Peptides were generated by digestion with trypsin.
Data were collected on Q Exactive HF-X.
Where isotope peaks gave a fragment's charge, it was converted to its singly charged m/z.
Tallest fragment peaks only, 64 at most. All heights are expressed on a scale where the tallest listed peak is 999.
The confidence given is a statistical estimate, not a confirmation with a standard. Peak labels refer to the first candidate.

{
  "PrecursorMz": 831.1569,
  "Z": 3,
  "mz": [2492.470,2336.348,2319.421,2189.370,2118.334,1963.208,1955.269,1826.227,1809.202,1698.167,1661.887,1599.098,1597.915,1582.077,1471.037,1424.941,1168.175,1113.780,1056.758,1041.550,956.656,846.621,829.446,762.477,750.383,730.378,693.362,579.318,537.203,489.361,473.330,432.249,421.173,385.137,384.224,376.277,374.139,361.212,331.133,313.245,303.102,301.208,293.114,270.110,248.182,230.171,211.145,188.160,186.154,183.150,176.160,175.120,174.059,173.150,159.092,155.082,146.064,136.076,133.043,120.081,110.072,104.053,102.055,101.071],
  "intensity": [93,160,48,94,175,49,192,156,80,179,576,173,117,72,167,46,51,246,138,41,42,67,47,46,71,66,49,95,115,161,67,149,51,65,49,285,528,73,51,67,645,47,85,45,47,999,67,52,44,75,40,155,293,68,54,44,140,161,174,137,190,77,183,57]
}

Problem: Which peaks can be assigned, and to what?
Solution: 376.277 is y1 +K[TMT6plex]; 489.361 is y2 +L; 846.621 is y3 +K[TMT6plex]; 1056.758 is y5 +PL; 1113.780 is y6 +G; 1471.037 is y7 +K[TMT6plex]; 1599.098 is y8 +Q; 1698.167 is y9 +V; 1826.227 is y10 +Q; 1955.269 is y11 +E; 2118.334 is y12 +Y; 2189.370 is y13 +A; 174.059 is b1 +[Acetyl]-M; 303.102 is b2 +E; 374.139 is b3 +A; 537.203 is b4 +Y; 1582.077 is y8-17; 1809.202 is y10-17; 146.064 is a1; 155.082 is GP internal; 183.150 is PL-28 internal; 211.145 is PL internal; 293.114 is YE internal; 421.173 is YEQ internal; 101.071 is imm Q; 102.055 is imm E; 104.053 is imm M; 136.076 is imm Y; 230.171 is intact tag

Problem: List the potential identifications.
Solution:
#1 [Acetyl]-MEAYEQVQK[TMT6plex]GPLK[TMT6plex]LK[TMT6plex] (confidence 0.99)

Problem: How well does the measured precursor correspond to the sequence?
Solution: The m/z calculates to 831.1569, so the error is 0.0 ppm.

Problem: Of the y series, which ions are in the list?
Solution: y1, y2, y3, y5, y6, y7, y8, y9, y10, y11, y12 and y13.

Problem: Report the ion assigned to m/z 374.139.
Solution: m/z 374.139 is identified as b3, representing the first 3 residues (MEA), charge 1+.